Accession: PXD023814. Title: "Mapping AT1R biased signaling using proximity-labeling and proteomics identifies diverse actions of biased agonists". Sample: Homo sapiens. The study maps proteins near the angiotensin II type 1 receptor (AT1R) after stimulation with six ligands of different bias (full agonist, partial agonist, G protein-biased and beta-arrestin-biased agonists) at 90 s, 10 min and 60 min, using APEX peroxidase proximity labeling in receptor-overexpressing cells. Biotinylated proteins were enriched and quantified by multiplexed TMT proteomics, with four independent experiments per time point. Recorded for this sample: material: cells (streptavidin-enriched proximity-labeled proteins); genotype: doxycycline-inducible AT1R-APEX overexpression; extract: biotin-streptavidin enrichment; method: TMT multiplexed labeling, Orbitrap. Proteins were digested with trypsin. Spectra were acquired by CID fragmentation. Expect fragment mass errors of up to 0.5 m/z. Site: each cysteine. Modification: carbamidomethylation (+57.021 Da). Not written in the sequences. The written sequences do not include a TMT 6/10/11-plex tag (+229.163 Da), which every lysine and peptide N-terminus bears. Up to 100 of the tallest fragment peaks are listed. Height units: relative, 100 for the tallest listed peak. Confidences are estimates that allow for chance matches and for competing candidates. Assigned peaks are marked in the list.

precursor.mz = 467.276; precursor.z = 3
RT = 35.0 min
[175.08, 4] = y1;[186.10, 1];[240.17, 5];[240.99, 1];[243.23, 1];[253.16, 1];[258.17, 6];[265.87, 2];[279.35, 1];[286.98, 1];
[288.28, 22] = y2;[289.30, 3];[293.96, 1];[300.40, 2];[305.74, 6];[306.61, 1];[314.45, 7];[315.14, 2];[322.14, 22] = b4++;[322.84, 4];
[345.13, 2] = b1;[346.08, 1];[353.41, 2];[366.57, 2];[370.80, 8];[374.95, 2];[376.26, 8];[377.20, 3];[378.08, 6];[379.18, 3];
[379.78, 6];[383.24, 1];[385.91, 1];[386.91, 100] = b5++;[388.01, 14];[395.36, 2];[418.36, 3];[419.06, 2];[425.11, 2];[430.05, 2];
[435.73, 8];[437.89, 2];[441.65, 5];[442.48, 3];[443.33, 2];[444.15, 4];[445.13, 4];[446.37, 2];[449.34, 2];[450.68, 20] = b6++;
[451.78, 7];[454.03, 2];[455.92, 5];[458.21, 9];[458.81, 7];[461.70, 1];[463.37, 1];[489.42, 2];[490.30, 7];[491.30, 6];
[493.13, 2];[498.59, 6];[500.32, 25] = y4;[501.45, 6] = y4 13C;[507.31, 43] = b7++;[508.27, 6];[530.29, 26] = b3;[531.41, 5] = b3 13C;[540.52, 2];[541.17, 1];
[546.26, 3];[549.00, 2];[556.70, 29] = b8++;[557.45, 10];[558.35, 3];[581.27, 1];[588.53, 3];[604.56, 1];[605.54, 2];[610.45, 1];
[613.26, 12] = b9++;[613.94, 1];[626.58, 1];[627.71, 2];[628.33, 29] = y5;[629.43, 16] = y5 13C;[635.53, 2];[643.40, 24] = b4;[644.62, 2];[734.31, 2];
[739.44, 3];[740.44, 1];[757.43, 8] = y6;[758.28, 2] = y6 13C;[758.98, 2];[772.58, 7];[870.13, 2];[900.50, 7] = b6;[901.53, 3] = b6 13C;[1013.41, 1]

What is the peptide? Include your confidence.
{"DGQIEQLVLR": "99%"}

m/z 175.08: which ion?
What appears at m/z 175.08 is y1, namely the last residue (R), charge 1+.